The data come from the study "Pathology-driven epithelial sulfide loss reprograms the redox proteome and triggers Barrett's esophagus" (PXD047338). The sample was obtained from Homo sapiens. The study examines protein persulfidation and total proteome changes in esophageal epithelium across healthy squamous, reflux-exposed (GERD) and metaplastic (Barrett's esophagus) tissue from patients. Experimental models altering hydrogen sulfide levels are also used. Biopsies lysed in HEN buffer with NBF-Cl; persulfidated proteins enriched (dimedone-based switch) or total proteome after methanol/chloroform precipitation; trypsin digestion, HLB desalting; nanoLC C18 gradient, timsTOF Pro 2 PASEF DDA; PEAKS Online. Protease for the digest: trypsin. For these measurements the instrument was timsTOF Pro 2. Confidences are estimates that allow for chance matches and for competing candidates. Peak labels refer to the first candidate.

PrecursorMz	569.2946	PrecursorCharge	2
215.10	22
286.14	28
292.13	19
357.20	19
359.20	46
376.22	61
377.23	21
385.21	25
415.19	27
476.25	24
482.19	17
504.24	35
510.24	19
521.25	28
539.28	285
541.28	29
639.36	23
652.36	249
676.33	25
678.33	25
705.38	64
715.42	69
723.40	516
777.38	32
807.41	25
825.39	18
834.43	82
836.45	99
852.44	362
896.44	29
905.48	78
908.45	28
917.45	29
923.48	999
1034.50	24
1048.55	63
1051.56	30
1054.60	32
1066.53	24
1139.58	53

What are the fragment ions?
215.10 [b2], 286.14 [b3], 292.13 [YQ internal], 376.22 [y3], 476.25 [ALYQ internal], 539.28 [y4], 652.36 [y5], 705.38 [y6-H2O], 723.40 [y6], 834.43 [y7-H2O], 852.44 [y7], 905.48 [y8-H2O], 923.48 [y8], 1066.53 [y9]

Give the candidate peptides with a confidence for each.
1) AE[Methyl]AEALYQTK, 0.90

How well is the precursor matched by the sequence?
The deviation from the calculated m/z of 569.2930 is +2.9 ppm.